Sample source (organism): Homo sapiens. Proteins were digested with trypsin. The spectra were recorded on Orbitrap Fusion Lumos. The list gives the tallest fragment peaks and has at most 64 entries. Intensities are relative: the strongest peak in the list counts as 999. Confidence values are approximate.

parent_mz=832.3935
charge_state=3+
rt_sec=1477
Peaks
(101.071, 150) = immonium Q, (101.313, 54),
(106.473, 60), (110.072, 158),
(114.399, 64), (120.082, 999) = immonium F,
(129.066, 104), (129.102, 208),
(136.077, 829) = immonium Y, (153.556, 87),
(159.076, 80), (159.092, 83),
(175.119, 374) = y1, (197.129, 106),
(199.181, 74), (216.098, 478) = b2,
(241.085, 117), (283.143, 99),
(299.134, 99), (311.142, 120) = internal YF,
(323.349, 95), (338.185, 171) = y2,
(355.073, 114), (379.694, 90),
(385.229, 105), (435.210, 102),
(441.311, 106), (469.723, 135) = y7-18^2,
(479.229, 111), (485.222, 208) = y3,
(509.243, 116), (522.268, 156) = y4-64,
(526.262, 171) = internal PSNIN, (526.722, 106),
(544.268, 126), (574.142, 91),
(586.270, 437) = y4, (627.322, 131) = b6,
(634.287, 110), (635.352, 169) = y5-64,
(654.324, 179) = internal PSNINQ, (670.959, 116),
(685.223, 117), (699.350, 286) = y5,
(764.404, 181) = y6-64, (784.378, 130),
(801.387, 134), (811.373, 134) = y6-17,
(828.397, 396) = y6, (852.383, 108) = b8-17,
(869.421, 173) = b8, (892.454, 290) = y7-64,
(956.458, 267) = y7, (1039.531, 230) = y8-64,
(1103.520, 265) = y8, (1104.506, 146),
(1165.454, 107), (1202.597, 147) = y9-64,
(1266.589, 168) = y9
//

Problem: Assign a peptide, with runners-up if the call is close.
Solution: TNPSNINQFAAAYFQELTM[+15.9949]YR (high, 99%)

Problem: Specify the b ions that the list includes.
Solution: b2, b6 and b8.

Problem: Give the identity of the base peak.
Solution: The ion at m/z 120.082 is immonium F, corresponding to the immonium ion of phenylalanine.